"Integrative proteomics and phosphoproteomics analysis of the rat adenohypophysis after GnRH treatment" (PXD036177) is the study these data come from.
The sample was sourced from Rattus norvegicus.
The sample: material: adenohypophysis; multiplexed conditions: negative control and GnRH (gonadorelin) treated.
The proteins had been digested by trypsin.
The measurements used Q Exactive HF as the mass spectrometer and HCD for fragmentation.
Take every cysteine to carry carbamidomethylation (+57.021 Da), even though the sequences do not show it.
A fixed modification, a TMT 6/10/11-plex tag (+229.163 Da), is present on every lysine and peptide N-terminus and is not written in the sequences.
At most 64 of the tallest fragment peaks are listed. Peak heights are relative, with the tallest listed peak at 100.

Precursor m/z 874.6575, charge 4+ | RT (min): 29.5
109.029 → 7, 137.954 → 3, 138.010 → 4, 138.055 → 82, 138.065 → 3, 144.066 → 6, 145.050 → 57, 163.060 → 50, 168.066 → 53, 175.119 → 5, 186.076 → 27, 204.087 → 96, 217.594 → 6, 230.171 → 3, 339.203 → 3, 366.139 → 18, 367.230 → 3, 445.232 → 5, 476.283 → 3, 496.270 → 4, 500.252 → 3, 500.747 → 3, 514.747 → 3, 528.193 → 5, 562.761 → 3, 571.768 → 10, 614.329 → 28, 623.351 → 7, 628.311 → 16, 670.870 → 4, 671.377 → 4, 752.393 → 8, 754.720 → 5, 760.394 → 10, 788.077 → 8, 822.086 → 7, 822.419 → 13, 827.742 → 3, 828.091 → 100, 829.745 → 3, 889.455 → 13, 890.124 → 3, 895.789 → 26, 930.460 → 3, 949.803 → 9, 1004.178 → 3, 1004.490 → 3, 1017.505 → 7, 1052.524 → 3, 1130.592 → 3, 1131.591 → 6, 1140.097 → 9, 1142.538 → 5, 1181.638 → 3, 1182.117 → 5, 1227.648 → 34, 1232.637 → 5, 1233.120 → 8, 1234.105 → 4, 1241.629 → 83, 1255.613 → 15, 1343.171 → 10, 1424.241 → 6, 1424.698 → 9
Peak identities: 175.12 [y_1 +R], 476.28 [y_4 +SLT], 623.35 [y_5 +F], 752.39 [y_6 +E], 889.46 [y_7 +H], 445.23 [y_7^2+], 1017.51 [y_8 +Q], 1130.59 [y_9 +I], 1227.65 [y_10 +P], 614.33 [y_10^2+], 670.87 [y_11^2+ +L], 367.23 [b_1 +H], 496.27 [b_2 +E], 1052.52 [b_7], 500.25 [y_8-18^2+], 500.75 [y_8-17^2+], 138.06 [HexNAc fragment oxonium], 144.07 [HexNAc fragment oxonium], 168.07 [HexNAc-2H2O oxonium], 186.08 [HexNAc-H2O oxonium], 204.09 [HexNAc oxonium], 366.14 [HexHexNAc oxonium], 528.19 [Hex2HexNAc oxonium], 760.39 [Y0^3+], 828.09 [Y1^3+], 895.79 [Y2^3+], 949.80 [Y3^3+], 1140.10 [Y0^2+], 1241.63 [Y1^2+], 1343.17 [Y2^2+], 339.20 [PIQ internal], 230.17 [cleaved tag], 671.38 [y_11^2+ isotope]
Best candidate: HEN(+1216.42)NTNLPIQHEFSLTR
Est. probability: 90%
Modified residues: an N-glycan of composition HexNAc2Hex5 on N3 | Formula: C142[13C]4H232N31[15N]O66 | Precursor mass error: +3.5 ppm | Intensity explained: 71% | Protein match: Thy-1 membrane glycoprotein (Thy1, P01830) | Organism: Rattus norvegicus | Measured neutral mass: 3494.601 Da